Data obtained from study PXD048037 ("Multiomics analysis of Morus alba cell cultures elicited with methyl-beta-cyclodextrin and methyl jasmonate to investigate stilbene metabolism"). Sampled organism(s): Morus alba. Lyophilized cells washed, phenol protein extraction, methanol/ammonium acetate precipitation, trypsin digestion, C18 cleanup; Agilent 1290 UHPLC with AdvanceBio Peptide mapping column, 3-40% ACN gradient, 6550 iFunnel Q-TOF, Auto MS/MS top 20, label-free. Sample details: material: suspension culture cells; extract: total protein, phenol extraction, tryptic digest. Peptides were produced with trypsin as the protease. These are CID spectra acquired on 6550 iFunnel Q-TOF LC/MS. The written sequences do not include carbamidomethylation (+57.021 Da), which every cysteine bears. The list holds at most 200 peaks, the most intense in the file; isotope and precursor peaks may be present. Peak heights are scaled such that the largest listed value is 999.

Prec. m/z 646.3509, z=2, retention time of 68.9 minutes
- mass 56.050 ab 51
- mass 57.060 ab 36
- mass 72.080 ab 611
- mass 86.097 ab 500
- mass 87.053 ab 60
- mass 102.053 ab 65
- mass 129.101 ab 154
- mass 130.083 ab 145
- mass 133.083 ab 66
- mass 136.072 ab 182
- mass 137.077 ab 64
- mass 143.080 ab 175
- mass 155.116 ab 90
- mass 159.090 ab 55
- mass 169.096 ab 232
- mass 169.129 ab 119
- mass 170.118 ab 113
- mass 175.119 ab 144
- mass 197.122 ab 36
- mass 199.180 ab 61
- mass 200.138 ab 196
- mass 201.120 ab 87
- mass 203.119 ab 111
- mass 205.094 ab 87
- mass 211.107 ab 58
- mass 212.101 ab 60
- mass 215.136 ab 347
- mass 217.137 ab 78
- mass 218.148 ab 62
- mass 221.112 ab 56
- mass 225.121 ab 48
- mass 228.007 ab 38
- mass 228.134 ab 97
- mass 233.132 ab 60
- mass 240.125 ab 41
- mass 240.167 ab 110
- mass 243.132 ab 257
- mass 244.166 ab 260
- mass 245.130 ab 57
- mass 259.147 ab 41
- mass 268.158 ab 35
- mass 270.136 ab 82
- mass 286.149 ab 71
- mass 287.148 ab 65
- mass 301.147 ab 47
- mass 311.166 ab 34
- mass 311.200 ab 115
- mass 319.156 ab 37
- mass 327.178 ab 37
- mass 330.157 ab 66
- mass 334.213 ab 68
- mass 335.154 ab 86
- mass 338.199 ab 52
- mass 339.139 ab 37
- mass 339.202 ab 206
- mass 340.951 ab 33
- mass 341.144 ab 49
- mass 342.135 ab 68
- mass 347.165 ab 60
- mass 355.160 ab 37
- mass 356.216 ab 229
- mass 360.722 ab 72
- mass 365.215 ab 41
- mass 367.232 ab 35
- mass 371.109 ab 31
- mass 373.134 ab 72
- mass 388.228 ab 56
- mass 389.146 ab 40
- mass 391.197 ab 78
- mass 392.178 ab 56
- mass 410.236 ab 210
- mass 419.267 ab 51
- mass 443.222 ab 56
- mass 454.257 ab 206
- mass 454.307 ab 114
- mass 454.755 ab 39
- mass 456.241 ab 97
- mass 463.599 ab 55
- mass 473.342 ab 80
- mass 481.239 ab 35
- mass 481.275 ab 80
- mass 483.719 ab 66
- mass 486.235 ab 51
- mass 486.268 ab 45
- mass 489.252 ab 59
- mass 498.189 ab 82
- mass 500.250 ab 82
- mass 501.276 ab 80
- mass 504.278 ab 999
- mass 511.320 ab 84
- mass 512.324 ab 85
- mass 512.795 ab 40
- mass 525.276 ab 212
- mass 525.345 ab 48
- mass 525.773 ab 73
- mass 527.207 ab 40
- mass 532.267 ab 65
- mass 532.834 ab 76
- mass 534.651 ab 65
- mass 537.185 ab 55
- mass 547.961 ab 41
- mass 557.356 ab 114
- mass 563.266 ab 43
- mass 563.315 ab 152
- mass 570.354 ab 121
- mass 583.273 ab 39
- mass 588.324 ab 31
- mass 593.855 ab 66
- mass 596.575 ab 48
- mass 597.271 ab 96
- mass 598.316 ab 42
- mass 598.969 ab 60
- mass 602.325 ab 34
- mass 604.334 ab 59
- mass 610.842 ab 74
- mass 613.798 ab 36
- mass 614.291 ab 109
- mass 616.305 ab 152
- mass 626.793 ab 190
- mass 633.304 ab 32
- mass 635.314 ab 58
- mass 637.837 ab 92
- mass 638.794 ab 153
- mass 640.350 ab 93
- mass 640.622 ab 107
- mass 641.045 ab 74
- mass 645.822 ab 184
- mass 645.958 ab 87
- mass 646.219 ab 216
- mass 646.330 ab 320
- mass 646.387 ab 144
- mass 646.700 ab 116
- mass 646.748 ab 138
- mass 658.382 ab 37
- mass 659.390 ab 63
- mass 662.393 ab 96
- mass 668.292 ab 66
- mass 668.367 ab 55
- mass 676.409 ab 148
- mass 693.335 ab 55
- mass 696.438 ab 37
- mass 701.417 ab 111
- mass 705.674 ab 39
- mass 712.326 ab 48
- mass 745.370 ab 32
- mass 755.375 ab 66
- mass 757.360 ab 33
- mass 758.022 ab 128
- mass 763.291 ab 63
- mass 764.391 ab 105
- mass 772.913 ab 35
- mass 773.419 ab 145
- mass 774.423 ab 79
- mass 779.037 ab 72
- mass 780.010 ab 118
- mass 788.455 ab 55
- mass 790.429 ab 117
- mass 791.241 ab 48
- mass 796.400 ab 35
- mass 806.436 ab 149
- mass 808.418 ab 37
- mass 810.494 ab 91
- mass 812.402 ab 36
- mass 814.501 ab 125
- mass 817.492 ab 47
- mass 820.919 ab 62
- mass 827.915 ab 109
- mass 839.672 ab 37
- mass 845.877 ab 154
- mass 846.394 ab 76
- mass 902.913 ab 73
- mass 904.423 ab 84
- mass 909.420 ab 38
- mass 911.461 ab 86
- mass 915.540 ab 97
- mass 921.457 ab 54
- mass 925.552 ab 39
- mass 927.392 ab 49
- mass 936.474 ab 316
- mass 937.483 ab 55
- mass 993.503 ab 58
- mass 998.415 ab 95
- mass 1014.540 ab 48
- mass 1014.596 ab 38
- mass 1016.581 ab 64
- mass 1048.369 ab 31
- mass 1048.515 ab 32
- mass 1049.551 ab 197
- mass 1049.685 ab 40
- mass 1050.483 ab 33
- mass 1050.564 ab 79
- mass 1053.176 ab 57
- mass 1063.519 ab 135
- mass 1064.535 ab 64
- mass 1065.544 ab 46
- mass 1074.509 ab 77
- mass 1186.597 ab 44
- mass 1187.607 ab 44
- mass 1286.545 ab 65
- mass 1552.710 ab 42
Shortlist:
1) EIIYDFGPLPK (confidence 0.99)
Modifications: none
Ions assigned:
L/I immonium: 86.097
a1: 102.053
y1-18: 129.101
Y immonium: 136.072
a2: 215.136
b2-18: 225.121
b2: 243.132
y2: 244.166
b3-18: 338.199
b3: 356.216
internal-GPLP: 365.215
internal-IYD: 392.178
y4: 454.307
b4-18: 501.276
y5: 511.320
y9(2+): 525.276
y9(2+) 13C: 525.773
b5-18: 616.305
parent-17(2+): 637.837
y6: 658.382
y7: 773.419
y7 13C: 774.423
y8: 936.474
y8 13C: 937.483
b9: 1048.515
y9: 1049.551